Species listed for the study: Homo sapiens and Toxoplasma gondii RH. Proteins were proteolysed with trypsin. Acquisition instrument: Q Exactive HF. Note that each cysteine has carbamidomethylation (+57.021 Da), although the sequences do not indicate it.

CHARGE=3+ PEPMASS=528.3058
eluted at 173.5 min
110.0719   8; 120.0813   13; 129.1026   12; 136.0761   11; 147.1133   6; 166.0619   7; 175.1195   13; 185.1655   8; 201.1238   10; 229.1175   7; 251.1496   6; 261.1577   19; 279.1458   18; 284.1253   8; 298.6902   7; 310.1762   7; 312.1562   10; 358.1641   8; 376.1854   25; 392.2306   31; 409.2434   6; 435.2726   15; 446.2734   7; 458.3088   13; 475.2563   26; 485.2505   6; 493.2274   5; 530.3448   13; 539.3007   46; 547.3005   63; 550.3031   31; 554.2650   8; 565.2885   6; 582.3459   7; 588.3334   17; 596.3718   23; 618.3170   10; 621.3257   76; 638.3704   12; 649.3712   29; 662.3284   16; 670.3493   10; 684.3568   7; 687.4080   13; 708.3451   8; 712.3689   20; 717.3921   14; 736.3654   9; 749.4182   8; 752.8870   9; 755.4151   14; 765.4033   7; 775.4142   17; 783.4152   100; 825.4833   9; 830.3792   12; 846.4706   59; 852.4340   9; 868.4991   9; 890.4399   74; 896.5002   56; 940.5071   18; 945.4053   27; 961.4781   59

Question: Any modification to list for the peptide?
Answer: Yes. What should be reported: formylation on the N-terminus.

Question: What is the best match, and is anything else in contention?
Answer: (+27.99)-HILFVVPKPDVYK, good

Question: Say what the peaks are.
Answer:
110.0719,immonium H
120.0813,immonium F
129.1026,y1-H2O
136.0761,immonium Y
147.1133,y1
166.0619,b1
251.1496,a2
279.1458,b2
310.1762,y2
312.1562,int(PDV)
392.2306,b3
409.2434,y3
539.3007,b4
621.3257,y5
638.3704,b5
749.4182,y6
846.4706,y7

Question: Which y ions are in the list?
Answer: y1, y2, y3, y5, y6 and y7.

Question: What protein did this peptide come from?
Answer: NAC domain-containing protein (BN1205_043715, A0A125YY49, Toxoplasma gondii), residues 76 to 88.

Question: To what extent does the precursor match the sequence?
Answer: The expected m/z is 528.3046, making the error +2.3 ppm.